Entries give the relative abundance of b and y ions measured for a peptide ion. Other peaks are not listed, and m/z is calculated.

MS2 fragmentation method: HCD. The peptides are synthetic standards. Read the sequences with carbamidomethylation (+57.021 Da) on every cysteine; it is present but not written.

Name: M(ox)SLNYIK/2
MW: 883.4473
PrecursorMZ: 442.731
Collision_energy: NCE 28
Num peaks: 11
147.113 87 y1
235.075 27 b2
260.197 33 y2
325.697 3 y5++
348.159 13 b3
423.260 35 y3
462.202 9 b4
537.303 100 y4
625.265 18 b5
650.387 61 y5
737.419 56 y6

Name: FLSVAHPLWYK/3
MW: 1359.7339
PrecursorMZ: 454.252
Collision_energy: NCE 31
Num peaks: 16
147.113 29 y1
261.160 13 b2
310.176 27 y2
348.192 4 b3
353.700 4 y5++
422.229 19 y6++
457.748 14 y7++
496.255 19 y3
507.282 9 y8++
550.798 32 y9++
607.340 7 y10++
609.340 9 y4
706.392 100 y5
843.451 12 y6
914.488 23 y7
1013.557 3 y8

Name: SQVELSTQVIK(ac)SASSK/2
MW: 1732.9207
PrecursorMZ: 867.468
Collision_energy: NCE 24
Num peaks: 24
147.113 7 y1
216.098 69 b2
234.145 4 y2
315.166 35 b3
321.177 17 y3
392.214 13 y4
444.209 37 b4
479.246 47 y5
557.293 35 b5
644.325 19 b6
649.352 33 y6
759.922 7 y14++
762.436 42 y7
861.504 40 y8
873.431 5 b8
972.500 22 b9
989.563 22 y9
1085.584 14 b10
1090.610 41 y10
1177.642 100 y11
1255.689 12 b11
1290.726 55 y12
1419.769 44 y13
1518.837 29 y14

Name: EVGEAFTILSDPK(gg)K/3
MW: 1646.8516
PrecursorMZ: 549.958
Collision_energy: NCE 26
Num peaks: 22
147.113 2 y1
229.118 12 b2
243.655 9 y3++
344.685 2 y5++
401.227 14 y6++
457.769 5 y7++
486.219 3 b5
486.303 92 y3
508.293 5 y8++
581.827 10 y9++
601.330 26 y4
617.346 14 y10++
633.288 5 b6
681.867 5 y11++
688.362 100 y5
710.378 17 y12++
734.336 17 b7
801.446 78 y6
847.420 16 b8
914.531 22 y7
1015.578 9 y8
1162.647 3 y9

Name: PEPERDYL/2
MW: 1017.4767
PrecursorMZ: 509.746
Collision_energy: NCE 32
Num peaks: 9
132.102 5 y1
227.103 21 b2
295.165 2 y2
362.667 1 b6++
396.698 13 y6++
566.293 3 y4
695.336 4 y5
792.389 100 y6
921.431 11 y7

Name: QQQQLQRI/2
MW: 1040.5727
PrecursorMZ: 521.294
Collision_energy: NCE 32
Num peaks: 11
132.102 4 y1
257.124 37 b2
288.203 52 y2
385.183 15 b3
416.262 81 y3
455.746 84 b7++
529.346 70 y4
626.326 7 b5
657.404 68 y5
785.463 100 y6
913.521 12 y7

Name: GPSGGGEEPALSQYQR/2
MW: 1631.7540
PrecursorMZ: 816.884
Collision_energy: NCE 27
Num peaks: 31
155.081 7 b2
175.119 6 y1
242.114 7 b3
299.135 4 b4
303.178 5 y2
356.156 6 b5
413.178 4 b6
466.241 8 y3
481.756 3 y8++
542.221 11 b7
594.299 8 y4
671.263 30 b8
681.331 32 y5
696.331 4 y13++
739.847 2 y14++
768.316 2 b9
788.374 10 y15++
794.416 12 y6
839.353 6 b10
865.453 5 y7
952.437 11 b11
962.505 100 y8
1039.469 3 b12
1091.548 25 y9
1167.528 2 b13
1220.591 7 y10
1277.612 10 y11
1334.634 9 y12
1391.655 8 y13
1458.650 1 b15
1478.687 11 y14

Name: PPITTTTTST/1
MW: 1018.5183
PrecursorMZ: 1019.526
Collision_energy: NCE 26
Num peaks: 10
195.113 8 b2
308.197 69 b3
409.193 4 y4
409.245 80 b4
510.292 63 b5
611.340 77 b6
712.388 86 b7
813.435 90 b8
900.467 100 b9
922.473 44 y9

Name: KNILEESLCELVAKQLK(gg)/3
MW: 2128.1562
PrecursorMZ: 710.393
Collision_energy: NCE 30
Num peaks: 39
243.145 5 b2
261.156 68 y1
351.219 1 y5++
356.229 13 b3
374.240 24 y2
400.753 7 y6++
407.719 6 b7++
457.295 5 y7++
464.261 3 b8++
469.313 16 b4
502.298 9 y3
544.276 9 b9++
598.356 15 b5
601.832 6 y9++
608.798 25 b10++
630.393 37 y4
665.340 9 b11++
701.430 100 y5
701.890 3 y11++
714.874 3 b12++
727.398 16 b6
750.392 1 b13++
766.411 2 y12++
800.499 73 y6
814.430 27 b7
830.932 4 y13++
878.469 14 b15++
887.474 5 y14++
913.583 26 y7
927.515 41 b8
935.011 19 b16++
944.016 10 y15++
1042.625 16 y8
1087.545 12 b9
1202.656 9 y9
1216.588 40 b10
1329.672 15 b11
1428.740 4 b12
1499.777 3 b13

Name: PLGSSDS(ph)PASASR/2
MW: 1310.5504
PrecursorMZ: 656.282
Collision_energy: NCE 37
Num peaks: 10
175.119 25 y1
211.144 29 b2
262.151 7 y2
268.166 14 b3
333.188 13 y3
420.220 18 y4
491.257 5 y5
588.310 100 y6
755.308 10 y7
1101.421 21 y11

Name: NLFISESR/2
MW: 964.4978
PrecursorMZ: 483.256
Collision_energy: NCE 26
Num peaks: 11
175.119 1 y1
228.134 27 b2
262.151 6 y2
369.693 2 y6++
375.203 23 b3
391.194 3 y3
426.235 1 y7++
478.226 29 y4
591.310 46 y5
738.378 100 y6
851.462 2 y7

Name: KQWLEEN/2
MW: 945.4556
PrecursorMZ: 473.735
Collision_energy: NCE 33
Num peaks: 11
133.061 100 y1
257.161 25 b2
262.103 10 y2
343.187 4 b5++
391.146 3 y3
407.708 1 b6++
443.240 32 b3
556.324 58 b4
685.367 53 b5
690.309 3 y5
814.409 21 b6

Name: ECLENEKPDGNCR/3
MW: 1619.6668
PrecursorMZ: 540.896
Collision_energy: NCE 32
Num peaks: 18
175.119 2 y1
290.081 10 b2
335.150 1 y2
359.650 16 y6++
403.165 2 b3
423.698 14 y7++
449.193 2 y3
488.219 4 y8++
506.214 20 y4
545.241 29 y9++
609.762 37 y10++
621.241 10 y5
666.304 39 y11++
718.294 100 y6
746.319 5 y12++
846.389 8 y7
975.431 2 y8
1089.474 2 y9